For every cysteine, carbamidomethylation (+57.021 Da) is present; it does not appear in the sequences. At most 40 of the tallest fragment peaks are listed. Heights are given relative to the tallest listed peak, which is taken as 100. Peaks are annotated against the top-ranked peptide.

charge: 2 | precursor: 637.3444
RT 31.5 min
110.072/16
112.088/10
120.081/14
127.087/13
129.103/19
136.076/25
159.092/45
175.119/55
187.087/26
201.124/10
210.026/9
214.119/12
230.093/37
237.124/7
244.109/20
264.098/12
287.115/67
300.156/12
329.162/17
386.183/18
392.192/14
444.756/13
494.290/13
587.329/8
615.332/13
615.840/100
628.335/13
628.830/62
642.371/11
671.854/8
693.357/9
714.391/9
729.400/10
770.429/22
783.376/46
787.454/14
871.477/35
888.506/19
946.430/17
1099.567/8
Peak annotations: 175.119 is y1 +R; 787.454 is y8; 888.506 is y9 +T; 444.756 is y9(2+); 494.290 is y10(2+) +V; 587.329 is y11(2+) +W; 287.115 is b2 +(carb)-GW; 386.183 is b3 +V; 1099.567 is b11; 642.371 is y6-NH3; 770.429 is y8-NH3; 871.477 is y9-NH3; 628.335 is p-H2O(2+); 628.830 is p-NH3(2+); 201.124 is VT internal; 112.088 is Imm-R-NH3; 159.092 is Imm-W
Best candidate: (carb)-GWVTGAGGTLRR (35%)
Measured neutral mass: 1272.674 Da

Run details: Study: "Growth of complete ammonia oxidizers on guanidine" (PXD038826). Sample origin: Candidatus Nitrospira inopinata. The digestion used trypsin. Recorded with HCD fragmentation (instrument: Q Exactive HF).